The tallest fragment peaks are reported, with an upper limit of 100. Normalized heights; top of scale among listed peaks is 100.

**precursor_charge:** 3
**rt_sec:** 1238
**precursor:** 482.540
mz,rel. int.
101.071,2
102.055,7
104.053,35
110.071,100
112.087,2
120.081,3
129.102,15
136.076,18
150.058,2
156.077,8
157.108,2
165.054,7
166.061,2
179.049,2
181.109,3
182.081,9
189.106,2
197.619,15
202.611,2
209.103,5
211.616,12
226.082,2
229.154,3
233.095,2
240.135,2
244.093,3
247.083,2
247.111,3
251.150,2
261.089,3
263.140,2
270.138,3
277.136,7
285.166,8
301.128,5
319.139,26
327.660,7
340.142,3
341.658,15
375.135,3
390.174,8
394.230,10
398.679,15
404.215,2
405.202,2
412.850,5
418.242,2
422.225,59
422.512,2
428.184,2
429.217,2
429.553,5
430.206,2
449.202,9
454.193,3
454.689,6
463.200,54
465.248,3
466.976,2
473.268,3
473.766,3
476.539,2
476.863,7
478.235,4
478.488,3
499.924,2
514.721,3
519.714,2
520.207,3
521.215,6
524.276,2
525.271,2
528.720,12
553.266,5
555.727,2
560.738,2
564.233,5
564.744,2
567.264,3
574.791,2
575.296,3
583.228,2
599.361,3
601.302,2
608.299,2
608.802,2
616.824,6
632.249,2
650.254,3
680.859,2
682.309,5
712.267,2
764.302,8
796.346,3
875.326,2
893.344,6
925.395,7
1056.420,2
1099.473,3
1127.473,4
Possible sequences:
* RQHMENEMAHY, 99%
Modified residues: none
Molecular formula: C59H88N20O19S2
Backbone bonds with an ion: 9 of 10
Protein match: Glycine--tRNA ligase (GARS1, P41250)
Residues: 430-440
Neutral mass: 1444.598 Da
Stretches of unproven order: R1-Q2
Peak annotations:
  110.071 imm H
  422.225 b(3)
  463.200 b(7)^2
  104.053 imm M
  319.139 y(2)
  136.076 imm Y
  398.679 b(6)^2
  341.658 b(5)^2
  528.720 b(8)^2
  211.616 b(3)^2
  394.230 a(3)
  182.081 y(1)
  764.302 y(6)
  390.174 y(3)
  285.166 b(2)
  277.136 b(4)^2
  102.055 imm E
  476.863 prec-17^3
  925.395 b(7)
  893.344 y(7)
  454.689 b(7)-17^2
  521.215 y(4)
  553.266 b(4)
  209.103 internal AH
  564.233 b(9)^2
  682.309 b(5)
  301.128 y(2)-18
  1127.473 b(9)
  520.207 b(8)-17^2
  454.193 b(7)-18^2
  181.109 internal AH-28
  650.254 y(5)
  244.093 internal EN
  261.089 internal ME
  796.346 b(6)
  340.142 internal MAH
  1099.473 a(9)
  375.135 internal MEN
  101.071 imm Q
  233.095 internal ME-28
  405.202 b(3)-17
  404.215 b(3)-18
  632.249 y(5)-18
  875.326 y(7)-18
  525.271 a(4)
  202.611 b(3)-18^2
  112.087 imm R-17
  476.539 prec-18^3
  555.727 b(9)-17^2
  226.082 internal EN-18
  519.714 b(8)-18^2

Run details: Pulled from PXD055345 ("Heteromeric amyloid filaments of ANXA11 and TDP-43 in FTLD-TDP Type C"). The sample material stems from Homo sapiens. Recorded for this sample: material: prefrontal cortex, sarkosyl-insoluble filament extract; clinical group: FTLD-TDP type C; extract: sarkosyl-insoluble, chymotrypsin digest; fraction: 1. The protein sample was treated with chymotrypsin for digestion. The spectra come from Q Exactive Plus, and fragmentation was by HCD.